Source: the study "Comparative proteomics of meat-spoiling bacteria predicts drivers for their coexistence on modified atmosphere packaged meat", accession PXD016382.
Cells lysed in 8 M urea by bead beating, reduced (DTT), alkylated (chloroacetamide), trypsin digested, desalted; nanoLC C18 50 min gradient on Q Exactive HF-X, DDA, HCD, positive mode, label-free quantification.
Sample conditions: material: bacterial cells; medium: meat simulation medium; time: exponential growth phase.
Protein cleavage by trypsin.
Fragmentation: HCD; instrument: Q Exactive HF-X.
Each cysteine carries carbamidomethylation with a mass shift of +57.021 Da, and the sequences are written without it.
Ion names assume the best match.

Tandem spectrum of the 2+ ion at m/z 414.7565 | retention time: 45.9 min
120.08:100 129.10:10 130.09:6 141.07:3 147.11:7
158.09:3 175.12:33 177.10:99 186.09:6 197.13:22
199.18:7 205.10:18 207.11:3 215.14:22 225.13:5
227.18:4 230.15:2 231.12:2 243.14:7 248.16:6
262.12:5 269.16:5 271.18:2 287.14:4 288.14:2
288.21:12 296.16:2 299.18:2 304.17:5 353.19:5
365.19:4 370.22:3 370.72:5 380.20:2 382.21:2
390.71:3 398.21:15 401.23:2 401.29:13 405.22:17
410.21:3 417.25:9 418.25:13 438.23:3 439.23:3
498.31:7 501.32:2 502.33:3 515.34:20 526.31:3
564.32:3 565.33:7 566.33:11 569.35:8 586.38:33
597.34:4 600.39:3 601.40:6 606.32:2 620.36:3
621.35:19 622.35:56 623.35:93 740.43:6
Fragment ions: y1-17 at 158.09; y1 at 175.12; a2 at 215.14; b2-18 at 225.13; b2 at 243.14; y2-17 at 271.18; y2 at 288.21; b3-18 at 296.16; int LAN at 299.18; y3 at 401.29; b4-18 at 410.21; y4-17 at 498.31; y4 at 515.34; y5-17 at 569.35; y5 at 586.38
Ranking: {"ELANLLR": "98%"}
PTMs: none; Calculated mass: 827.4865 Da; Intensity explained: 21%; Precursor neutral mass: 827.498 Da; Order taken from the database: E1-L2